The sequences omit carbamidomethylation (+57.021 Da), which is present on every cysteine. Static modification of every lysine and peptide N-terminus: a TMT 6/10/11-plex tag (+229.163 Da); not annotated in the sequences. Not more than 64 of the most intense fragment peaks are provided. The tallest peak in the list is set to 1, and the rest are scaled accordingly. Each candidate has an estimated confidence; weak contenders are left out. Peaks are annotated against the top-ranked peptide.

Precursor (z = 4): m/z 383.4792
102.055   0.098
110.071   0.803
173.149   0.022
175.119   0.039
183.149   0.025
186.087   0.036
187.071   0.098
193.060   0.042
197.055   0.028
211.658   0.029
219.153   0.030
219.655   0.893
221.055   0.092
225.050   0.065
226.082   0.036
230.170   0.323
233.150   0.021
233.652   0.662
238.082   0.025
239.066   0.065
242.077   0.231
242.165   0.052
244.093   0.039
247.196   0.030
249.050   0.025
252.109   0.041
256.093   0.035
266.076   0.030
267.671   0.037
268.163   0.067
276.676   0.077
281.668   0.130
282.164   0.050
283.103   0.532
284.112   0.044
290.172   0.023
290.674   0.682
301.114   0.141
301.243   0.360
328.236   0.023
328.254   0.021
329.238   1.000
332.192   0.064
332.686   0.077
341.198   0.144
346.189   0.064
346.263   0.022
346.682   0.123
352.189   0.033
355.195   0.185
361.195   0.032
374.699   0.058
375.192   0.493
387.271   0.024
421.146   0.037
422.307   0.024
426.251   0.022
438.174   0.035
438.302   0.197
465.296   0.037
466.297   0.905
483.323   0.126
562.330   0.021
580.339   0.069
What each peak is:
329.238  b1+
466.297  b2+
110.071  imm H
290.674  b3++
233.652  b2++
283.103  int NEG-H2O
375.192  b5-NH3++
301.243  a1+
230.170  whole tag
438.302  a2+
355.195  b4++
301.114  int NEG
281.668  b3-H2O++
346.682  b4-NH3++
102.055  imm E
187.071  int EG
580.339  b3+
268.163  int GLP
346.189  b4-H2O++
374.699  b5-H2O++
252.109  int HN
244.093  int NE
175.119  y1+
226.082  int NE-H2O
438.174  int HNEG
387.271  y3+
562.330  b3-H2O+
Best match: VHNEGLPAPIVR, probability 85%
Chemical formula: C66[13C]4H116N19[15N]O18; Calculated monoisotopic mass: 1529.8881 Da; Bond coverage: 6 of 11; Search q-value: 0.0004

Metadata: The sample was taken from Bos taurus. Sample conditions: material: serum; time: 12-24 h after calving; mixed groups: retained placenta and physiologic puerperium samples plus pooled internal standard. The sample was digested using trypsin. Source instrument: Q Exactive.